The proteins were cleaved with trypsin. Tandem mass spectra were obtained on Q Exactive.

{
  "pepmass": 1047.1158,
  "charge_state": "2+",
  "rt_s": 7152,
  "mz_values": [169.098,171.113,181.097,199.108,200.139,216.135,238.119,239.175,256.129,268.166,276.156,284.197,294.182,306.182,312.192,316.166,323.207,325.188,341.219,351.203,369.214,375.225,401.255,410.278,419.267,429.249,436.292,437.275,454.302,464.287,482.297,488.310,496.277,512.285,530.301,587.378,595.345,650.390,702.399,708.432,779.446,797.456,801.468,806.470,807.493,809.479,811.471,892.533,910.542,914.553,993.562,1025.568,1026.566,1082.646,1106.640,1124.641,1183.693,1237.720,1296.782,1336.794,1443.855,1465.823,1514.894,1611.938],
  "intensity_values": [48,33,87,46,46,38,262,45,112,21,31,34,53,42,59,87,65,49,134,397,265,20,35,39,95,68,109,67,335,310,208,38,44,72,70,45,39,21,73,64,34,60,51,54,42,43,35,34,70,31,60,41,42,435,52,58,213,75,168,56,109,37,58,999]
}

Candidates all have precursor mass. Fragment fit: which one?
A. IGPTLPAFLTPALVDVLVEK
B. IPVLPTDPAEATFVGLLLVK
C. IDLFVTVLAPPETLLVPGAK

Final answer: A, IGPTLPAFLTPALVDVLVEK.

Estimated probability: 99%
Labelled peaks: 169.10 -> internal PA | 171.11 -> b2 | 181.10 -> internal PT-H2O | 199.11 -> internal PT | 238.12 -> internal GPT-H2O | 256.13 -> internal GPT | 268.17 -> b3 | 276.16 -> y2 | 284.20 -> internal ALV | 294.18 -> internal PTL-H2O | 312.19 -> internal PTL | 316.17 -> internal PAF | 341.22 -> a4 | 351.20 -> b4-H2O | 369.21 -> b4 | 375.23 -> y3 | 429.25 -> internal LPAF | 454.30 -> a5 | 464.29 -> b5-H2O | 482.30 -> b5 | 488.31 -> y4 | 496.28 -> internal PALVD | 530.30 -> internal PAFLT | 587.38 -> y5 | 595.35 -> internal PALVDV | 650.39 -> b7 | 702.40 -> y6 | 779.45 -> b8-H2O | 797.46 -> b8 | 801.47 -> y7 | 806.47 -> y15²⁺ | 892.53 -> b9-H2O | 910.54 -> b9 | 914.55 -> y8 | 1082.65 -> y10 | 1183.69 -> y11 | 1296.78 -> y12 | 1443.86 -> y13 | 1514.89 -> y14 | 1611.94 -> y15